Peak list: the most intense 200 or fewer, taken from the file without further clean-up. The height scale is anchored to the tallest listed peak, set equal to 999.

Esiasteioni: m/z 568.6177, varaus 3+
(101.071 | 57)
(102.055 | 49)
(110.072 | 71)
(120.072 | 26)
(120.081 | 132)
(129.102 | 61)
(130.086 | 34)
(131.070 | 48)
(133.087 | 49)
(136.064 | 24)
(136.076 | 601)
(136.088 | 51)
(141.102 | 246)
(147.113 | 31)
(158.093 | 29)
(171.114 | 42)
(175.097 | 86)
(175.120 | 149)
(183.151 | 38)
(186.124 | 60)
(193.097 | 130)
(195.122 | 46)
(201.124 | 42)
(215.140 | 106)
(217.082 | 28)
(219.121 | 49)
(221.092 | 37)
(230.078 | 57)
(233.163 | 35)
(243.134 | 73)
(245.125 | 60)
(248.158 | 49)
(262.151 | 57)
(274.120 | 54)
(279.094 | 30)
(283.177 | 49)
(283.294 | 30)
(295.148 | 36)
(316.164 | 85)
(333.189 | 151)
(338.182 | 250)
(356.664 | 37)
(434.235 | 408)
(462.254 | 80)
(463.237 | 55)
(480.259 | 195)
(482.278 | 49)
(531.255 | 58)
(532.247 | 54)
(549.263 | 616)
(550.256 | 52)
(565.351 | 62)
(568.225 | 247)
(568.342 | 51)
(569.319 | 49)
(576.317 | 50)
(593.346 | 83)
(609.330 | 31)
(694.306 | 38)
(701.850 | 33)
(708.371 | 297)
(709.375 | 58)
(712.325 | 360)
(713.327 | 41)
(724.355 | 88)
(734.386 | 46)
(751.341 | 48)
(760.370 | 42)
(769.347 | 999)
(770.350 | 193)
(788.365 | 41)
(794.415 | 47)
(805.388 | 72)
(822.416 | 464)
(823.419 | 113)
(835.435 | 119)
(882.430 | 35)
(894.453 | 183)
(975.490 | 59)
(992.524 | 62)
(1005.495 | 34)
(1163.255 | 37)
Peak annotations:
175.12 y1 +R
262.15 y2 +S
434.24 y4 +TA
549.26 y5 +D
712.33 y6 +Y
356.66 y6^2
769.35 y7 +G
882.43 y8 +L
186.12 b1 +(+57.02)-K
333.19 b2 +F
480.26 b3 +F
593.35 b4 +I
708.37 b5 +D
822.42 b6 +N
992.52 b8 +LG
158.09 y1-NH3
245.13 y2-NH3
531.26 y5-H2O
694.31 y6-H2O
751.34 y7-H2O
316.16 b2-NH3
462.25 b3-H2O
463.24 b3-NH3
576.32 b4-NH3
805.39 b6-NH3
975.49 b8-NH3
565.35 a4
794.42 a6
171.11 int(LG)
193.10 int(GY-CO)
217.08 int(DT)
221.09 int(GY)
230.08 int(DN)
120.08 immonium F
136.08 immonium Y
709.38 b5+i
713.33 y6+i
770.35 y7+i
823.42 b6+i
Match: (+57.02)-KFFIDNLGYDTASR
P(correct): 35%
Other contenders: K(+57.02)FFIDNLGYDTASR (prob. 35%); none of these (prob. 30%)
Observed mass: 1702.831 Da

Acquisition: Species sampled: Saccharomyces cerevisiae. The sample: material: mitochondria. The peptides result from digestion with trypsin. Data acquired on Orbitrap Exploris 480.